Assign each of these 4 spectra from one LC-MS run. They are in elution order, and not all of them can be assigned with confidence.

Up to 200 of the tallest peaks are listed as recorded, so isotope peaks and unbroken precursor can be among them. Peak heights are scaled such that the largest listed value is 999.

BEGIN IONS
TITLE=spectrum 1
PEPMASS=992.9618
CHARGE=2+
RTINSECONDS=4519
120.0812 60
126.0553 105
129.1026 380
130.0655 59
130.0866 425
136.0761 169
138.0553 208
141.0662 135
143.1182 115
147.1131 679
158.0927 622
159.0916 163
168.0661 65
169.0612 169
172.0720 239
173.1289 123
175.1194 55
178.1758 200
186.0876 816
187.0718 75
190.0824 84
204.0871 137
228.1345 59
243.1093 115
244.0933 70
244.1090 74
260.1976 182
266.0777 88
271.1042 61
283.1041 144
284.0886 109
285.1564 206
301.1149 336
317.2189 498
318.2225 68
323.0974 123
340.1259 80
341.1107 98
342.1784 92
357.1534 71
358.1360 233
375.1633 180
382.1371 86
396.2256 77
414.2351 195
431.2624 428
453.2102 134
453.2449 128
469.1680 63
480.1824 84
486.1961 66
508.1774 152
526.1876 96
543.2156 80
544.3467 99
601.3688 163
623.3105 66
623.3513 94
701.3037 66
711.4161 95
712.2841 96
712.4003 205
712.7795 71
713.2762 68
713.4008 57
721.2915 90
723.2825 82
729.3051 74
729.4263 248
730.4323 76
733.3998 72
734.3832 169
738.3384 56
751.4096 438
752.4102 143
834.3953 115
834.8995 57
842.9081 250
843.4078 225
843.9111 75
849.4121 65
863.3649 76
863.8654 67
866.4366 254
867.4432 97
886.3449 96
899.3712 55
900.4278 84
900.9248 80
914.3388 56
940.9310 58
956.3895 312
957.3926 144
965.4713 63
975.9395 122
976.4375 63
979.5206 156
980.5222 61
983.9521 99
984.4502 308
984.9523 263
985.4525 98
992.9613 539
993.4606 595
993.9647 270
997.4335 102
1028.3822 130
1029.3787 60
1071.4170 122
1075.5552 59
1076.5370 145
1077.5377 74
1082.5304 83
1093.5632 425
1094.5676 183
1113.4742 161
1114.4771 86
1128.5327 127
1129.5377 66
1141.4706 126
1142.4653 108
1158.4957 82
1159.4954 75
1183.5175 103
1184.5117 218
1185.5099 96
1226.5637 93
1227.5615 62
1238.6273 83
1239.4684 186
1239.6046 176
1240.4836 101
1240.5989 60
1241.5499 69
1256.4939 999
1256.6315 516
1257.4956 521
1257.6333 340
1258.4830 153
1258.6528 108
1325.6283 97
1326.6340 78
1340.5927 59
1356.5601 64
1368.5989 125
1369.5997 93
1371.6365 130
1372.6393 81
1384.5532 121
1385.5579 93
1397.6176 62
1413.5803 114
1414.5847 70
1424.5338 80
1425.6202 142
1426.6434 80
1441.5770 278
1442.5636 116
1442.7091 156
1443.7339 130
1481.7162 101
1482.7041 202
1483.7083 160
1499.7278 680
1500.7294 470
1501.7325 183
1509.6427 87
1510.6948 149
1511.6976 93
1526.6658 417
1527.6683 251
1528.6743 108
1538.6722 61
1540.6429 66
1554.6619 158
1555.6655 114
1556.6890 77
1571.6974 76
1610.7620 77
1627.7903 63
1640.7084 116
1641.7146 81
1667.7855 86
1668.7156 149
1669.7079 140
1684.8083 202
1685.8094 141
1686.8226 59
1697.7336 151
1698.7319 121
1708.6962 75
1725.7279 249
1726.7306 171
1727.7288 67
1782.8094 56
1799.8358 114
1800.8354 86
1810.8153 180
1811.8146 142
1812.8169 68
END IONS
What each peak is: 147.1131: y1 +K, 260.1976: y2 +I, 317.2189: y3 +G, 431.2624: y4 +N, 544.3467: y5 +L, 601.3688: y6 +G, 729.4263: y7 +Q, 866.4366: y8 +D[Cation:Na], 979.5206: y9 +L, 1093.5632: y10 +N, 1256.6315: y11 +Y, 1442.7091: y12 +W, 1499.7278: y13 +G, 1627.7903: y14 +Q, 1684.8083: y15 +G, 842.9081: y15++, 1799.8358: y16 +D, 900.4278: y16++, 186.0876: b2 +NA, 301.1149: b3 +D, 358.1360: b4 +G, 486.1961: b5 +Q, 543.2156: b6 +G, 1256.4939: b11, 1384.5532: b12 +Q, 1441.5770: b13 +G, 1554.6619: b14 +L, 1668.7156: b15 +N, 1725.7279: b16 +G, 129.1026: y1-H2O, 130.0866: y1-NH3, 414.2351: y4-NH3, 712.4003: y7-NH3, 849.4121: y8-NH3, 1075.5552: y10-H2O, 1076.5370: y10-NH3, 1238.6273: y11-H2O, 1239.6046: y11-NH3, 1481.7162: y13-H2O, 1482.7041: y13-NH3, 1610.7620: y14-NH3, 1667.7855: y15-NH3, 834.3953: y15-NH3++, 1782.8094: y16-NH3, 169.0612: b2-NH3, 283.1041: b3-H2O, 284.0886: b3-NH3, 340.1259: b4-H2O, 341.1107: b4-NH3, 469.1680: b5-NH3, 526.1876: b6-NH3, 1239.4684: b11-NH3, 1708.6962: b16-NH3, 158.0927: a2, 1356.5601: a12, 1413.5803: a13, 1526.6658: a14, 1640.7084: a15, 1697.7336: a16, 983.9521: precursor-H2O++, 984.4502: precursor-NH3++, 992.9613: precursor++, 172.0720: int(NG), 187.0718: int(AD), 228.1345: int(NL), 243.1093: int(GQG), 244.0933: int(ADG), 244.1090: int(GW), 266.0777: int(D[Cation:Na]Q), 285.1564: int(GLN), 323.0974: int(D[Cation:Na]QG), 342.1784: int(GLNG), 136.0761: immonium Y, 159.0916: immonium W, 318.2225: y3 isotope, 713.4008: y7-NH3 isotope, 730.4323: y7 isotope, 834.8995: y15-NH3++ isotope, 843.4078: y15++ isotope, 843.9111: y15++ 2nd isotope, 867.4432: y8 isotope, 900.9248: y16++ isotope, 980.5222: y9 isotope, 984.9523: precursor-NH3++ isotope, 985.4525: precursor-NH3++ 2nd isotope, 993.4606: precursor++ isotope, 993.9647: precursor++ 2nd isotope, 1077.5377: y10-NH3 isotope, 1094.5676: y10 isotope, 1240.5989: y11-NH3 isotope, 1257.4956: b11 isotope, 1257.6333: y11 isotope, 1385.5579: b12 isotope, 1414.5847: a13 isotope, 1483.7083: y13-NH3 isotope, 1500.7294: y13 isotope, 1501.7325: y13 2nd isotope, 1527.6683: a14 isotope, 1528.6743: a14 2nd isotope, 1555.6655: b14 isotope, 1641.7146: a15 isotope, 1669.7079: b15 isotope, 1685.8094: y15 isotope, 1686.8226: y15 2nd isotope, 1698.7319: a16 isotope, 1726.7306: b16 isotope, 1727.7288: b16 2nd isotope, 1800.8354: y16 isotope
Plausible peptides:
1) NADGQGWYNLDQGLNGIK, carrying a sodium ion in place of a proton (+21.982 Da) at an undetermined site (confidence 0.90)

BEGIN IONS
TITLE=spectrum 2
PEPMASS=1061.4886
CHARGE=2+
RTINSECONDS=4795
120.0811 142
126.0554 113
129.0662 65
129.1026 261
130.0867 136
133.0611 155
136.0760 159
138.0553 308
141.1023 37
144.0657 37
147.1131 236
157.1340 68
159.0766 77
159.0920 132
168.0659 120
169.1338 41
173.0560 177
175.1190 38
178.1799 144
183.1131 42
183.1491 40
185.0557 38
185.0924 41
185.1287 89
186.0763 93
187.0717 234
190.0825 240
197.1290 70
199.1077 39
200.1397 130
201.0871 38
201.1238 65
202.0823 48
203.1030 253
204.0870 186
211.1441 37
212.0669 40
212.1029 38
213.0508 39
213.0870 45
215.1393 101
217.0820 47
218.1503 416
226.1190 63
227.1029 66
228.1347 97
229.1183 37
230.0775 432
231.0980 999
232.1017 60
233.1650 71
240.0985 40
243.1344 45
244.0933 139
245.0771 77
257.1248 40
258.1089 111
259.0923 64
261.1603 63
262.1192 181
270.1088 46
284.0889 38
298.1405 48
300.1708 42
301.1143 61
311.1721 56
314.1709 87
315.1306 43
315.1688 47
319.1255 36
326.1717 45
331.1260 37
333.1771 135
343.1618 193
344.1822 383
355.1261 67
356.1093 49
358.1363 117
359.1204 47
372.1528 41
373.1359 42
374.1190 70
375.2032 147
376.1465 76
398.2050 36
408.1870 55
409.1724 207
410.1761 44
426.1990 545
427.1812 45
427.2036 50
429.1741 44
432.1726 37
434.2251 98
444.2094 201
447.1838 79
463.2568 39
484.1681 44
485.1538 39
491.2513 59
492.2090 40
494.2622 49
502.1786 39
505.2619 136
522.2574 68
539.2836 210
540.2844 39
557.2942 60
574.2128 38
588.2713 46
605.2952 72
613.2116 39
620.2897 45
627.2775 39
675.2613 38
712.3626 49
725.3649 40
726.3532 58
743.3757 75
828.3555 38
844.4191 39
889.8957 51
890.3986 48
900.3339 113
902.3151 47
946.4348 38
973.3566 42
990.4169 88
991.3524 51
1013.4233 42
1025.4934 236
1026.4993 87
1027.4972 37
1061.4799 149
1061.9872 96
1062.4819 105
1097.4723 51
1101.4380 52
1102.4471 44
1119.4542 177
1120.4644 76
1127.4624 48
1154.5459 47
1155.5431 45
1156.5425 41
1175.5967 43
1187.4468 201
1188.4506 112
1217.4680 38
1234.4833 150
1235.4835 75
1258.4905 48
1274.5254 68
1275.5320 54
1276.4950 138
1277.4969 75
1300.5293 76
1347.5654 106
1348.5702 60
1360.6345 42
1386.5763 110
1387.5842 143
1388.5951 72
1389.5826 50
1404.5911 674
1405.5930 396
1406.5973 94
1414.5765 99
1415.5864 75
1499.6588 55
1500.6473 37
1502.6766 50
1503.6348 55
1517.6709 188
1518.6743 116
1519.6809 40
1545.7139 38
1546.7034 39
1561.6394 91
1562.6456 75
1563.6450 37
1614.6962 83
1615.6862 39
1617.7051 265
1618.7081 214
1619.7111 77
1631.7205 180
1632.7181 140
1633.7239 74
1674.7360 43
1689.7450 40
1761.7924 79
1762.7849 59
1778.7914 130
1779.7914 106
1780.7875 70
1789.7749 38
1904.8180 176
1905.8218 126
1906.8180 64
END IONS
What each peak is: 147.1131: y1 +K, 218.1503: y2 +A, 333.1771: y3 +D, 434.2251: y4 +T, 505.2619: y5 +A, 620.2897: y6 +D, 1097.4723: y10, 1234.4833: y11 +D[Cation:Na], 1347.5654: y12 +L, 1404.5911: y13 +G, 1517.6709: y14 +I, 1631.7205: y15 +N, 1778.7914: y16 +F, 889.8957: y16++, 946.4348: y17++ +I, 231.0980: b2 +TE, 344.1822: b3 +I, 491.2513: b4 +F, 605.2952: b5 +N, 1025.4934: b9, 1154.5459: b10 +E, 1502.6766: b13 +YAN, 1617.7051: b14 +D, 1904.8180: b17 +ATD, 129.1026: y1-H2O, 130.0867: y1-NH3, 200.1397: y2-H2O, 201.1238: y2-NH3, 315.1688: y3-H2O, 1217.4680: y11-NH3, 1386.5763: y13-H2O, 1499.6588: y14-H2O, 1614.6962: y15-NH3, 213.0870: b2-H2O, 326.1717: b3-H2O, 588.2713: b5-NH3, 203.1030: a2, 463.2568: a4, 1061.4799: precursor++, 159.0766: int(DA-CO), 187.0717: int(DA), 202.0823: int(ND-CO), 215.1393: int(EI-CO), 217.0820: int(TD), 228.1347: int(NI), 230.0775: int(ND), 233.1650: int(IF-CO), 243.1344: int(EI), 261.1603: int(IF), 262.1192: int(FN), 301.1143: int(AND), 372.1528: int(ANDA), 375.2032: int(IFN), 120.0811: immonium F, 136.0760: immonium Y, 232.1017: b2 isotope, 890.3986: y16++ isotope, 1026.4993: b9 isotope, 1027.4972: b9 2nd isotope, 1061.9872: precursor++ isotope, 1062.4819: precursor++ 2nd isotope, 1155.5431: b10 isotope, 1156.5425: b10 2nd isotope, 1235.4835: y11 isotope, 1348.5702: y12 isotope, 1387.5842: y13-H2O isotope, 1388.5951: y13-H2O 2nd isotope, 1405.5930: y13 isotope, 1406.5973: y13 2nd isotope, 1518.6743: y14 isotope, 1519.6809: y14 2nd isotope, 1615.6862: y15-NH3 isotope, 1618.7081: b14 isotope, 1619.7111: b14 2nd isotope, 1632.7181: y15 isotope, 1633.7239: y15 2nd isotope, 1779.7914: y16 isotope, 1780.7875: y16 2nd isotope, 1905.8218: b17 isotope, 1906.8180: b17 2nd isotope
Plausible peptides:
1) TEIFNIGLDEYANDATDAK with a sodium ion in place of a proton (+21.982 Da) (unlocalised) (confidence 0.90)

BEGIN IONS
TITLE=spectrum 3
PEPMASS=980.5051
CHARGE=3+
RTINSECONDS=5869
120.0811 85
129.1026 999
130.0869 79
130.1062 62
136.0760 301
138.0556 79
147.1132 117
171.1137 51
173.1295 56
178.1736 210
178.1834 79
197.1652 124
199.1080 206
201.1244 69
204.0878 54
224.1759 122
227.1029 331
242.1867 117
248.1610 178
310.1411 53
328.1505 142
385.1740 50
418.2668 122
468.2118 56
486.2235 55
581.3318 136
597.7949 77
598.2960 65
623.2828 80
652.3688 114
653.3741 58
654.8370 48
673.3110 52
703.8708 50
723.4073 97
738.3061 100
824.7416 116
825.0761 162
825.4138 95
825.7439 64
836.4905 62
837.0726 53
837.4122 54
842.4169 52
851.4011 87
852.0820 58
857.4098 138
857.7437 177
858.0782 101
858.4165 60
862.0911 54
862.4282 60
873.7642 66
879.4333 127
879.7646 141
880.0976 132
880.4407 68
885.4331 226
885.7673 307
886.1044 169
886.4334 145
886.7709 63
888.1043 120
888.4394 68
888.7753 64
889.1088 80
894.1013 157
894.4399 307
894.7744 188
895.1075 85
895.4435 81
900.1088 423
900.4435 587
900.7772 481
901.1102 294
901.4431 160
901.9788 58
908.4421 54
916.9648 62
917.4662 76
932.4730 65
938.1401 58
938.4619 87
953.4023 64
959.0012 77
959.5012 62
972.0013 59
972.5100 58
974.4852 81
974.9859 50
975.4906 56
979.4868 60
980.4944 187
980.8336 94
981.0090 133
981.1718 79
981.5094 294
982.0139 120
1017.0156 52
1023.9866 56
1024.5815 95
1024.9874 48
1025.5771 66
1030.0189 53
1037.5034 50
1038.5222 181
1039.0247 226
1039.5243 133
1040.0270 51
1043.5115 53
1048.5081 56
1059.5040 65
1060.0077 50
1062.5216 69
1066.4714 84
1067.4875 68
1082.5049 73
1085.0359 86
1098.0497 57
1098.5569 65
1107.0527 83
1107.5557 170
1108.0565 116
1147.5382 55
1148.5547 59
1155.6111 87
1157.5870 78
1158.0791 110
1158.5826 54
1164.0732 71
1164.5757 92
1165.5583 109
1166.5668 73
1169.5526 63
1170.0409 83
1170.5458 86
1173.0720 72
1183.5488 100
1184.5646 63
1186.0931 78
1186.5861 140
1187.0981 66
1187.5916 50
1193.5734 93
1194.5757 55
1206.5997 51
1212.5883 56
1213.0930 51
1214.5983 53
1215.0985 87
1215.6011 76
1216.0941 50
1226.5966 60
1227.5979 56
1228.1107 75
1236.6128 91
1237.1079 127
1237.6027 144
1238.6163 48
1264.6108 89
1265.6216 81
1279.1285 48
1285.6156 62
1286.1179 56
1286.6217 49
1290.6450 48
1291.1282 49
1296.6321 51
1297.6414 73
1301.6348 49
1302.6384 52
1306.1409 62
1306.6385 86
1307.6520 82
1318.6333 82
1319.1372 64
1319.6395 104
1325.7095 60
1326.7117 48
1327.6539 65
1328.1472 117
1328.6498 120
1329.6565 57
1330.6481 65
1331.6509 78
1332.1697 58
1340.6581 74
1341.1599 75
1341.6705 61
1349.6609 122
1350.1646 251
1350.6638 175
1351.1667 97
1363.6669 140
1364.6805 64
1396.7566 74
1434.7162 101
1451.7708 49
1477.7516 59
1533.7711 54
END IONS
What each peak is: none
Plausible peptides: unknown

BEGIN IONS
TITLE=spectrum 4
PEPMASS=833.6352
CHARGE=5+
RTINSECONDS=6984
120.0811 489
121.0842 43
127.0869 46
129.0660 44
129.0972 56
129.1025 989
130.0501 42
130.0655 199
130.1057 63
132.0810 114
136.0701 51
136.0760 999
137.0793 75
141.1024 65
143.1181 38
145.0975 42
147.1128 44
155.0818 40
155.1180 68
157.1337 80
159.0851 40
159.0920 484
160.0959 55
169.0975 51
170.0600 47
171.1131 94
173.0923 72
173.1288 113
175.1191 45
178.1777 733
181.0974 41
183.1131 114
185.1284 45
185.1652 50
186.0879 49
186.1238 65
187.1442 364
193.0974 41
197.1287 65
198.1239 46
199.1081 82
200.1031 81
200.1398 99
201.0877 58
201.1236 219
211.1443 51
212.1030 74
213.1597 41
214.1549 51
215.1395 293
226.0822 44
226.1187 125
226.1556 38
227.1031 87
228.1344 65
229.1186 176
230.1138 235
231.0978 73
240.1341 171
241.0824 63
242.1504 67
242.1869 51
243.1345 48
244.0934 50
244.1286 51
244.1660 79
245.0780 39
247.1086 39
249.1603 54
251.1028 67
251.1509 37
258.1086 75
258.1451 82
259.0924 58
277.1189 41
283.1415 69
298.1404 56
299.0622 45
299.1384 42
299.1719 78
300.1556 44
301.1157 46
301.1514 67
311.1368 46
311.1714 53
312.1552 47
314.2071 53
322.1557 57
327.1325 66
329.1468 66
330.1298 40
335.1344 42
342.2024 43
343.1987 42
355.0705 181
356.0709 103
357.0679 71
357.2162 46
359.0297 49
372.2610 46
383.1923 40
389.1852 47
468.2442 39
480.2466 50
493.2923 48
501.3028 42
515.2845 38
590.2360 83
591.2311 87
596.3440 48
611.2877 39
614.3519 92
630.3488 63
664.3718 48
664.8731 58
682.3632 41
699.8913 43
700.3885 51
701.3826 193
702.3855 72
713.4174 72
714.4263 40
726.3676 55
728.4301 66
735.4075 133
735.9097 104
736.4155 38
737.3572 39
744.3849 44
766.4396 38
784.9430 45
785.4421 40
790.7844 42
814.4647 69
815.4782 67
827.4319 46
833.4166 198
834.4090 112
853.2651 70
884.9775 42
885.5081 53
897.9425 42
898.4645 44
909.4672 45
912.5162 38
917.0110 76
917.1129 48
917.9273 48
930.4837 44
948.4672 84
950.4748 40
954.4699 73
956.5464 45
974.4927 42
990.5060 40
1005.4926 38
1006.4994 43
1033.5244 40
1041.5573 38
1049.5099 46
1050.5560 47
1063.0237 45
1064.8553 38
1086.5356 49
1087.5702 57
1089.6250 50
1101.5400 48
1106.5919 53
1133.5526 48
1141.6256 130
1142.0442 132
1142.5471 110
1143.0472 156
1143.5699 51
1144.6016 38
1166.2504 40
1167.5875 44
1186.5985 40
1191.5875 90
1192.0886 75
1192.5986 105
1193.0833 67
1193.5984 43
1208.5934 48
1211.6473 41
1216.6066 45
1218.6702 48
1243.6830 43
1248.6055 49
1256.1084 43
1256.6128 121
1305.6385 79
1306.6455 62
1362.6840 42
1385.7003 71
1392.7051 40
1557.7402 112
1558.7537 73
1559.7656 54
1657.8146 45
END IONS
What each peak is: 147.1128: y1 +K, 244.1660: y2 +P, 372.2610: y3 +K, 501.3028: y4 +E, 251.1509: y4++, 630.3488: y5 +E, 701.3826: y6 +A, 814.4647: y7 +I, 885.5081: y8 +A, 956.5464: y9 +A, 1141.6256: y11 +GQ, 1385.7003: y13 +EN[Deamidated], 1557.7402: y15 +GD, 1063.0237: y20++, 1142.0442: y22++ +GT, 1191.5875: y23++ +V, 1256.1084: y24++ +E, 1305.6385: y25++ +V, 215.1395: b2 +TL, 314.2071: b3 +V, 515.2845: b5 +NS, 614.3519: b6 +V, 713.4174: b7 +V, 912.5162: b9 +AQ, 1041.5573: b10 +E, 1211.6473: b12 +AV, 129.1025: y1-H2O, 226.1556: y2-H2O, 242.1504: y4-H2O++, 1133.5526: y22-NH3++, 197.1287: b2-H2O, 596.3440: b6-H2O, 766.4396: b8-H2O, 187.1442: a2, 130.1057: y1-H2O isotope, 702.3855: y6 isotope, 714.4263: b7 isotope, 1142.5471: y22++ isotope, 1143.0472: y22++ 2nd isotope, 1192.0886: y23++ isotope, 1192.5986: y23++ 2nd isotope, 1256.6128: y24++ isotope, 1558.7537: y15 isotope, 1559.7656: y15 2nd isotope
Plausible peptides:
1) TLVNSVVAQEAVTQIVEVGTMVTHVGDEN[Deamidated]GQAAIAEEKPK as its M+1 isotope (confidence 0.85)

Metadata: Enzymatic digestion was performed using trypsin. Note that the data were acquired on Orbitrap Fusion Lumos with HCD fragmentation.